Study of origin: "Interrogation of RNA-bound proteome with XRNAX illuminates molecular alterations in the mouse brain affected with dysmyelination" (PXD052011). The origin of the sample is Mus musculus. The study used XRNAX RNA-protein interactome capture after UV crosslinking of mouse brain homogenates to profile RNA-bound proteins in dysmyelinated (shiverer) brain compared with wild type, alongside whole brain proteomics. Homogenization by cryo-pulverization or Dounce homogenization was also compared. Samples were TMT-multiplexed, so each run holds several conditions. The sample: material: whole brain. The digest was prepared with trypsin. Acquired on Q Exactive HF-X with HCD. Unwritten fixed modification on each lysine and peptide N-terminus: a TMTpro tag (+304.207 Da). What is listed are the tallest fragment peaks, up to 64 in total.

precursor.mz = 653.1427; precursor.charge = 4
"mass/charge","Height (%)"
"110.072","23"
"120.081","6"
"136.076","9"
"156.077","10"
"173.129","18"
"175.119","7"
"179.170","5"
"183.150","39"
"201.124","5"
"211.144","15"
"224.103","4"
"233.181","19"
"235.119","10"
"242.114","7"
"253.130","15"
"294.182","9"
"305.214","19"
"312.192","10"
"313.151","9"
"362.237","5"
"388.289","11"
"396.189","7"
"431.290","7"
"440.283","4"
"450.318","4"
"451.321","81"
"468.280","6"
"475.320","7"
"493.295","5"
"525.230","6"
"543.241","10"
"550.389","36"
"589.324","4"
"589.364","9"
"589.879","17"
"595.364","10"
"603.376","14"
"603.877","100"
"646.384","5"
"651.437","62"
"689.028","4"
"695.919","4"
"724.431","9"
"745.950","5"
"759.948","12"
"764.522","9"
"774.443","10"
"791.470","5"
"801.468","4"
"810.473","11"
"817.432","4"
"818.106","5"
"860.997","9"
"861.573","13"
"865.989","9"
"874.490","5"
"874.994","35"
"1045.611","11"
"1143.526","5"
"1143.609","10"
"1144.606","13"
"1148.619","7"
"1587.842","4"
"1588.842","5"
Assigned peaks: internal TV-CO 173.129 | internal PI-CO 183.150 | internal TV 201.124 | internal PI 211.144 | internal PSG-H2O 224.103 | internal PSG 242.114 | internal PIT-H2O 294.182 | cleaved tag 305.214 | internal PIT 312.192 | internal PSGA 313.151 | b1 362.237 | y5 2+ 431.290 | y1 451.321 | b2 475.320 | internal PSGATE 543.241 | y2 550.389 | b3 589.364 | b6-NH3 2+ 595.364 | b6 2+ 603.877 | b4 646.384 | y3 651.437 | b8 2+ 695.919 | b9 2+ 724.431 | b10 2+ 759.948 | y4 764.522 | b5 774.443 | b11-H2O 2+ 801.468 | b11 2+ 810.473 | y5 861.573 | b12-H2O 2+ 865.989 | b12 2+ 874.994
Sequence: GLNGQKPSGATEPITVK
Estimated probability: 0.99
Molecular formula: C97[13C]21H200N24[15N]6O34
Source protein: ELAV-like protein 4 (Elavl4, Q61701)
Protein positions: 197-213
Taxon: Mus musculus
Observed mass: 2608.542 Da
Order taken from the database: P7-S8